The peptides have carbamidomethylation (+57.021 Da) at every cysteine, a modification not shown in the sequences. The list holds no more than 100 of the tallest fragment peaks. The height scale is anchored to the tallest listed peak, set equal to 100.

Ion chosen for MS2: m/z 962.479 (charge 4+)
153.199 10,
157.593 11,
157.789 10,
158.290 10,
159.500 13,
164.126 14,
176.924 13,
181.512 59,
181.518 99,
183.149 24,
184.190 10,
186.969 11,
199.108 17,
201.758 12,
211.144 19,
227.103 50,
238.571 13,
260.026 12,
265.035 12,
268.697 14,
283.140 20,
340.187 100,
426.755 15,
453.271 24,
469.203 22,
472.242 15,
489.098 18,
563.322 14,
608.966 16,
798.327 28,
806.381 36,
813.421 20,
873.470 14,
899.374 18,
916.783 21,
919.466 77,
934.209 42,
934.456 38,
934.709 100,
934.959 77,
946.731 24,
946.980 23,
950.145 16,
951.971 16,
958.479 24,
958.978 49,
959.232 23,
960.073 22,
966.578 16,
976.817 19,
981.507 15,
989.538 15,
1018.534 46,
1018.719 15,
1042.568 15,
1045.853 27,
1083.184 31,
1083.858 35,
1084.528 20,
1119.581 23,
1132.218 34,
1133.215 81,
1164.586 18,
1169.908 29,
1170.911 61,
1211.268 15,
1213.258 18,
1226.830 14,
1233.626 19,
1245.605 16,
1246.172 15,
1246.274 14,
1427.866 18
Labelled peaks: 183.149 is a2 | 211.144 is b2 | 340.187 is b3 | 453.271 is b4 | 472.242 is internal-LTQE | 806.381 is y6 | 916.783 is y22(3+) | 919.466 is y7 | 934.209 is y31(4+) | 934.456 is y31(4+)+i | 934.709 is y31(4+)+2i | 934.959 is y31(4+)+3i | 976.817 is b25(3+) | 1018.534 is y8 | 1083.184 is y27(3+) | 1119.581 is y9 | 1132.218 is y28(3+) | 1169.908 is y29(3+) | 1233.626 is y10
Ranking:
#1 LPELFDVDAVIERYPTTYKESM(ox)NTVLTQECIR [fairly confident]
Mods: oxidation on M22
Calculated mass: 3845.8856 Da
Cleavages seen: 11 of 31
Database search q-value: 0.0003
Taxon: Chlamydomonas reinhardtii
Order taken from the database: D6-V10, I11-M22, T27-R32

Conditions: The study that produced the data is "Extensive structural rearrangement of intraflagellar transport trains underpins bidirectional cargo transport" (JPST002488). Organism(s): Chlamydomonas reinhardtii. Experimental condition: strain: CC-4422 (dhc1b-3, mt+); genotype: dhc1b-3 temperature-sensitive dynein-2 heavy chain mutant; material: cilia; treatment: 34 °C for 10 hours, in situ DSSO cross-linking; medium: Tris-acetate-phosphate (TAP); extract: DSSO cross-linked peptides, size exclusion chromatography fraction; fraction: SEC B2. Digested with trypsin. Source instrument: Orbitrap Eclipse.